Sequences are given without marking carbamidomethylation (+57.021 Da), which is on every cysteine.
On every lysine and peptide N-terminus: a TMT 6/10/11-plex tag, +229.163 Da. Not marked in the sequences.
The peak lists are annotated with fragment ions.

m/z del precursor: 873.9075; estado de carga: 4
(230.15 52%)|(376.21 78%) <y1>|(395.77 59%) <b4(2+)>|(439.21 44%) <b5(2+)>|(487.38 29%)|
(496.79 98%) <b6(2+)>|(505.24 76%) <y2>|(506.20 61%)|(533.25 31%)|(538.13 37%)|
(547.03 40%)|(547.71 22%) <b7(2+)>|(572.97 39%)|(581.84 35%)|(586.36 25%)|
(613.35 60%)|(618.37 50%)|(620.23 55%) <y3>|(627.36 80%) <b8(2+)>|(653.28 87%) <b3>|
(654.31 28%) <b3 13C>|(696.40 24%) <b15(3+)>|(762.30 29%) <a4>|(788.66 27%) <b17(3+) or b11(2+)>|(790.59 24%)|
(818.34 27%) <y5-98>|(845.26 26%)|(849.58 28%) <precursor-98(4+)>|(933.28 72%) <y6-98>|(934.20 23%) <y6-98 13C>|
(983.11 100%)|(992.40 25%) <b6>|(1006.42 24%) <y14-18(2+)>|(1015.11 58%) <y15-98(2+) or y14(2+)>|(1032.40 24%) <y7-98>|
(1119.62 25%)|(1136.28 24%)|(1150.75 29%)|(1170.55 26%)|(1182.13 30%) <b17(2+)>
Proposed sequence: LYFHSDTCLPLRPQEM(+15.99)EVDS(+79.97)EDEK - 99%
PTMs: oxidation on M16 and phosphorylation on S20
Formula: C142[13C]8H233N34[15N]2O53PS2
Error: -0.7 ppm
Source protein: Polycomb protein SUZ12 (SUZ12, Q15022)
Protein positions: 564-587
Stretches of unproven order: L1-F3, L9-E15, M16-E17, V18-E21

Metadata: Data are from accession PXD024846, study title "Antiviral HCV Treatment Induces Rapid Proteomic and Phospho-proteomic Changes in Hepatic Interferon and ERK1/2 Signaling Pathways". The sample was prepared from Homo sapiens. Sample conditions: material: liver biopsy; clinical group: chronic hepatitis C virus infection; treatment: before and after direct-acting antiviral therapy mixed in TMT plex. Instrument = Orbitrap Fusion. Fragment masses are of low resolution, good to about 0.5 m/z.